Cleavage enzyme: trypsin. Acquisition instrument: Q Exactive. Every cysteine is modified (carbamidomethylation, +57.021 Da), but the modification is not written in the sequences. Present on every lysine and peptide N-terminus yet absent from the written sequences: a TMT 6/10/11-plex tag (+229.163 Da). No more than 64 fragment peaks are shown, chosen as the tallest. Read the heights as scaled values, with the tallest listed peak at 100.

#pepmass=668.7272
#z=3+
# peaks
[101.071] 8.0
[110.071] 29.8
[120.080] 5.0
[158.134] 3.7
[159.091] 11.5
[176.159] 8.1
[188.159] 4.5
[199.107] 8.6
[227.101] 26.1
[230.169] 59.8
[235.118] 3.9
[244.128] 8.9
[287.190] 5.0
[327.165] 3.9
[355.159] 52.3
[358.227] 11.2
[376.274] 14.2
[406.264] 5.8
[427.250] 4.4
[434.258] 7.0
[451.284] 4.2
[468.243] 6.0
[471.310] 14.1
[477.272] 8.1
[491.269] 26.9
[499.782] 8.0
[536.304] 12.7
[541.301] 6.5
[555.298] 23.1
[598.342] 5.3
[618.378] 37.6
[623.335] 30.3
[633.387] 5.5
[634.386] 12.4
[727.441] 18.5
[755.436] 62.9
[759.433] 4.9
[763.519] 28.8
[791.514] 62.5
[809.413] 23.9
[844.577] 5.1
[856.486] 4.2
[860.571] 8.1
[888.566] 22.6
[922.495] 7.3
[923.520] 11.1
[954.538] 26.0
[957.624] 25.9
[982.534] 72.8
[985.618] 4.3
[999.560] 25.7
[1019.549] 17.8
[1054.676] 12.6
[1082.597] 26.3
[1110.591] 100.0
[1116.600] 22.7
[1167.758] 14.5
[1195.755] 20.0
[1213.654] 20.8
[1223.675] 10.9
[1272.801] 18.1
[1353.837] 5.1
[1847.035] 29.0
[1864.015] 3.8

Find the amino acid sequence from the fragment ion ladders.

Precursor: m/z 668.7272; charge: 3+; neutral mass: 2003.160 Da.

y ladder (C-terminus first), start = water + proton (19.018):
y1 376.274: +357.256 = K(+229.16)
y2 536.304: +160.030 = C(+57.02)
y3 623.335: +87.031 = S
y4 809.413: +186.078 = W
y5 922.495: +113.082 = L/I
y6 1019.549: +97.054 = P
y7 1116.600: +97.051 = P
y8 1213.654: +97.054 = P
Subtract the last y ion from the whole peptide (MH+): 790.51 = an unread stretch

b ions: N-terminus first, starting mass one proton (1.007):
b1 287.190: +286.183 = G with the terminal +229.16
b2 434.258: +147.068 = F
b3 791.514: +357.256 = K(+229.16)
b4 888.566: +97.052 = P
b5 985.618: +97.052 = P
b7 1195.755: +210.137 = a gap that could be L/I + P

Matched peptide: GFKPPPLWSCK. Calculated mass: 2003.164 Da. The steps do not tell L from I, so the letters chosen there are not shown by the ladders.

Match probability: 0.99
Peak identities: 120.080: Imm-F, 159.091: Imm-W, 230.169: cleaved tag, 287.190: b1, 376.274: y1, 406.264: a2, 434.258: b2, 536.304: y2, 623.335: y3, 763.519: a3, 791.514: b3, 809.413: y4, 860.571: a4, 888.566: b4, 922.495: y5, 957.624: a5, 985.618: b5, 1019.549: y6, 1116.600: y7, 1167.758: a7, 1195.755: b7, 1213.654: y8